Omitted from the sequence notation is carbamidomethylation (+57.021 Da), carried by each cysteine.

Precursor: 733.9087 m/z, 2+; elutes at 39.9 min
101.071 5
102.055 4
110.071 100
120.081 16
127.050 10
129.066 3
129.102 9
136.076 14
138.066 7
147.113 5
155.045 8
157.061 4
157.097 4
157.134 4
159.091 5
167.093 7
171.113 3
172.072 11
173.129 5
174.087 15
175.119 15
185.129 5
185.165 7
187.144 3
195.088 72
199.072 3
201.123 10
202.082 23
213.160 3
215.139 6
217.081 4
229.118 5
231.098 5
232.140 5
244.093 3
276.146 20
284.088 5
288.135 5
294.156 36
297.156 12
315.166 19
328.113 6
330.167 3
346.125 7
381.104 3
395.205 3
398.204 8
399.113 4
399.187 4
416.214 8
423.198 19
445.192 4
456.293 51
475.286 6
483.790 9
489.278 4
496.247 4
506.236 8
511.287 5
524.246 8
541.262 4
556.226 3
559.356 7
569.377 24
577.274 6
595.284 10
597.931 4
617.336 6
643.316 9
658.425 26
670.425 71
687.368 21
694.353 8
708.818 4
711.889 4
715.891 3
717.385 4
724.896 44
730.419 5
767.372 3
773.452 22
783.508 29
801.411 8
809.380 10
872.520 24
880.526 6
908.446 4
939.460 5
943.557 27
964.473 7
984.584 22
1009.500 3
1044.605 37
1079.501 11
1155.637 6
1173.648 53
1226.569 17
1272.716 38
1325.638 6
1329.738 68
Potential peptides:
1. HGVETAVDVTLLGR | highly likely
Formula: C63H107N19O21
Intensity explained: 56%
Protein: Phosphate-specific transport system accessory protein PhoU (phoU, A0A2A2UH92)
Protein positions: 175-188
Species: Streptomyces albidoflavus
Observed mass: 1465.803 Da
Annotation: 175.119 [y1], 232.140 [y2], 559.356 [y5], 658.425 [y6], 773.452 [y7], 872.520 [y8], 943.557 [y9], 1044.605 [y10], 1173.648 [y11], 1272.716 [y12], 1329.738 [y13], 195.088 [b2], 294.156 [b3], 423.198 [b4], 524.246 [b5], 595.284 [b6], 694.353 [b7], 809.380 [b8], 908.446 [b9], 1009.500 [b10], 1155.637 [y11-H2O], 276.146 [b3-H2O], 506.236 [b5-H2O], 577.274 [b6-H2O], 496.247 [b10-H2O^2+], 167.093 [a2], 395.205 [a4], 724.896 [parent-H2O^2+], 129.102 [GV-CO internal], 157.097 [GV internal], 171.113 [AV internal], 173.129 [VT-CO internal], 187.144 [TL-CO internal], 201.123 [VT internal], 215.139 [TL internal], 229.118 [VE internal], 231.098 [ET internal], 330.167 [VET internal], 102.055 [imm E], 110.071 [imm H]

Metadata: Proteins were subjected to digestion with trypsin. Run on Orbitrap Exploris 480, fragmented with HCD.